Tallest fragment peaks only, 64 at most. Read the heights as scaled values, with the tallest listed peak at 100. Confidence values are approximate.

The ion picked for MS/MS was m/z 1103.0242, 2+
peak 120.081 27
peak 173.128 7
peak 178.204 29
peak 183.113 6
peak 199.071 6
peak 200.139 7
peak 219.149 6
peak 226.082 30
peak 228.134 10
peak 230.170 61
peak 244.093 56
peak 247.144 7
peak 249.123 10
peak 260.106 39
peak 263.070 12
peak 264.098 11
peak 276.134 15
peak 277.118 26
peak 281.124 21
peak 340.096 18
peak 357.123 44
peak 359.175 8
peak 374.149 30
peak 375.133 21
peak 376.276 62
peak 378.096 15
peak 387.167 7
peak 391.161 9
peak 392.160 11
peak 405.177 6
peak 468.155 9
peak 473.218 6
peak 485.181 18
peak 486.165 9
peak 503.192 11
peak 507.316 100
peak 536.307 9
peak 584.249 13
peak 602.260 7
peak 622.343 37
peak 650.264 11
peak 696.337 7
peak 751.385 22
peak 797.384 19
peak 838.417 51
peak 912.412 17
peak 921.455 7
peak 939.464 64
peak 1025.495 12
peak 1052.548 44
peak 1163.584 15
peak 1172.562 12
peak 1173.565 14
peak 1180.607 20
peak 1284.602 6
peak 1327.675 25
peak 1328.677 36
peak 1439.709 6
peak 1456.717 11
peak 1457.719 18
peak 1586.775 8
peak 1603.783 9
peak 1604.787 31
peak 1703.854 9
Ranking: {"ENMQVFEFQLTSEDMK[TMT6plex]": "confident, 99%"}
PTMs: a TMT 6/10/11-plex tag on K16
Backbone bonds with an ion: 14 of 15
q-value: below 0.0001
Protein: Estradiol 17 beta-dehydrogenase 5 (Akr1c6, P70694)
Order taken from the database: E1-N2
Identified fragments:
  120.08 immonium F
  200.14 int QV-CO
  219.15 int VF-CO
  226.08 b2-H2O
  228.13 int QV
  230.17 whole tag
  244.09 b2
  247.14 int VF
  249.12 int FE-CO
  260.11 int MQ
  276.13 int FQ
  277.12 int FE
  357.12 b3-H2O
  359.18 int MQV
  374.15 int NMQ
  375.13 b3
  376.28 y1
  387.17 int EFQ-H2O
  405.18 int EFQ
  473.22 int NMQV
  485.18 b4-H2O
  486.17 b4-NH3
  503.19 b4
  507.32 y2
  584.25 b5-H2O
  602.26 b5
  622.34 y3
  751.39 y4
  838.42 y5
  921.46 y6-H2O
  939.46 y6
  1052.55 y7
  1163.58 y8-NH3
  1180.61 y8
  1327.68 y9
  1328.68 y9 iso1
  1456.72 y10
  1457.72 y10 iso1
  1603.78 y11

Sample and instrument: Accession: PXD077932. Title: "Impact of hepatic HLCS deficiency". Source organism: Mus musculus. Sample details: run type: fraction series; material: liver; genotype: Hlcs floxed; time: 24 h fasted; tmt mix: eGFP-injected control and iCre-injected Hlcs liver knockout; fraction: 17. enzyme=trypsin. Run on Orbitrap Fusion Lumos, fragmented with HCD.